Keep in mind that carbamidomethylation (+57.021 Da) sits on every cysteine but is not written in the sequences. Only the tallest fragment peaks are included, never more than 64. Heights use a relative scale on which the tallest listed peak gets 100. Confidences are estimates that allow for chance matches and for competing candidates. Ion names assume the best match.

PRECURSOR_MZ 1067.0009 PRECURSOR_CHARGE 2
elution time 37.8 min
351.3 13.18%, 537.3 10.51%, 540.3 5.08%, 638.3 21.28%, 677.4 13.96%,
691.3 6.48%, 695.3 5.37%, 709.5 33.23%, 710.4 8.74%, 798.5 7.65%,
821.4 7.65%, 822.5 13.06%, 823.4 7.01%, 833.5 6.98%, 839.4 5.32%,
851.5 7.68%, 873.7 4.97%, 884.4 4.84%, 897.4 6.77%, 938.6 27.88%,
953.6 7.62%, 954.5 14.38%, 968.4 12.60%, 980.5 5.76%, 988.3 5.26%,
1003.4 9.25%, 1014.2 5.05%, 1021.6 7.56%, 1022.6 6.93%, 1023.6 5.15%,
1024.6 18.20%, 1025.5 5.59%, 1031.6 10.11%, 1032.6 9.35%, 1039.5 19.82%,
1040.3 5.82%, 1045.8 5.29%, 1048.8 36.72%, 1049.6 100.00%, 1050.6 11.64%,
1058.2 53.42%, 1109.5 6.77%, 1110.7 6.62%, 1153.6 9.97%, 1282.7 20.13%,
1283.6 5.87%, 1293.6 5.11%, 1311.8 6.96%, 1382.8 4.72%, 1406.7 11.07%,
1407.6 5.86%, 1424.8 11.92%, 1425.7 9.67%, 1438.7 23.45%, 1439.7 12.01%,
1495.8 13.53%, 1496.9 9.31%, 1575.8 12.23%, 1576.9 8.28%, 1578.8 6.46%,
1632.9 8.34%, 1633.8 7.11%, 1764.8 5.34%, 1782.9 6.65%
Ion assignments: prec-H2O++ (1058.2); y7 (709.5); y18++ (938.6); y14 (1438.7); y6 (638.3); y12 (1282.7); y10 (1024.6); b6-H2O (677.4); b14 (1495.8); y3 (351.3); y8 (822.5); y15 (1575.8); y14 M+1 (1439.7); b13 (1424.8); b13-H2O (1406.7); y5 (537.3); y11 (1153.6); b13 M+1 (1425.7); b14 M+1 (1496.9); y7 M+1 (710.4); y16 (1632.9); y15 M+1 (1576.9); b8 (851.5); y9 (953.6); y16 M+1 (1633.8); b8-H2O (833.5); b12 (1311.8); b10 (1109.5); b17 (1782.9); b15-H2O (1578.8); b13-H2O M+1 (1407.6); b9 (980.5); y10 M+1 (1025.5); b6 (695.3); b17-H2O (1764.8); b12-H2O (1293.6); b5-H2O (540.3)
Suggested sequence: EKNEGHGVEEAMIATGEFGK
Conf.: 0.99
Mods: none; Molecular formula: C90H141N25O33S; Organism: Cutibacterium granulosum; Measured neutral mass: 2131.987 Da; Residues the ladder does not order: E1-K2, N3-E4, G7-V8, G16-E17, F18-K20

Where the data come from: This one is from Cutibacterium granulosum DSM 20700. The peptides result from digestion with trypsin. Instrument: Orbitrap Fusion Lumos; fragmentation: CID. Fragment m/z values are accurate only to about 0.5.